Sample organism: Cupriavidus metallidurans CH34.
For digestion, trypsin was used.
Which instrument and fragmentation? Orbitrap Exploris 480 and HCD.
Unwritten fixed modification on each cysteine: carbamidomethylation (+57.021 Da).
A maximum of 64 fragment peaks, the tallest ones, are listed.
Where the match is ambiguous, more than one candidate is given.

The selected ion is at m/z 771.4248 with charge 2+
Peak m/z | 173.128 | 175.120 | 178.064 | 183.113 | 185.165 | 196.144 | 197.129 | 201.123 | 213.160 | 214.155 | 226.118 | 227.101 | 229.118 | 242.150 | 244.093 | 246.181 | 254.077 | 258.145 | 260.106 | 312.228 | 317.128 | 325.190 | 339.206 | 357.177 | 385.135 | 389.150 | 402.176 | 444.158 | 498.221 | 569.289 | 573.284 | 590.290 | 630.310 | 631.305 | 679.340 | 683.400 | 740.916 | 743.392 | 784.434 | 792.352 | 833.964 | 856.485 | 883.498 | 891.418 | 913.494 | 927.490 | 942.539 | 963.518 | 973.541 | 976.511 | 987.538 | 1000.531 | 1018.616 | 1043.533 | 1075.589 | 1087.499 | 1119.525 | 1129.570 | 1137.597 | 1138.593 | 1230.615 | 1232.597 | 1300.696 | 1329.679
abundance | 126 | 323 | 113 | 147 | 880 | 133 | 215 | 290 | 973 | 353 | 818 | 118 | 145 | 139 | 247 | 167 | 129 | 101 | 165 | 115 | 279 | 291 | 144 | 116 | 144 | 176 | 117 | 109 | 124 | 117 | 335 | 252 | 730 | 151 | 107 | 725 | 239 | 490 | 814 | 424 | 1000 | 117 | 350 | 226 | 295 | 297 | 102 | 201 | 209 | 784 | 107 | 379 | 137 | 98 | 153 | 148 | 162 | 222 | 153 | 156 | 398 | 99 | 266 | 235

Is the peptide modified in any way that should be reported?
None.

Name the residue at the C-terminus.
Residue: lysine (K).

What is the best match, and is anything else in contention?
LVVTESGILGPDDVK (confidence 99%)

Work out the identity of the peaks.
mz,ion
185.165,a2
213.160,b2
246.181,y2
258.145,int. SGI
312.228,b3
385.135,int. GPDD
573.284,y5
630.310,y6
743.392,y7
856.485,y8
913.494,y9
1000.531,y10
1129.570,y11
1230.615,y12
1329.679,y13
Likely interfering peptide: LSLQEQQQAGIDIVSDGEQTR (3+, m/z 772.39): y1 175.120, b2 201.123, y5 590.290, y7 792.352, y8 891.418, y10 1119.525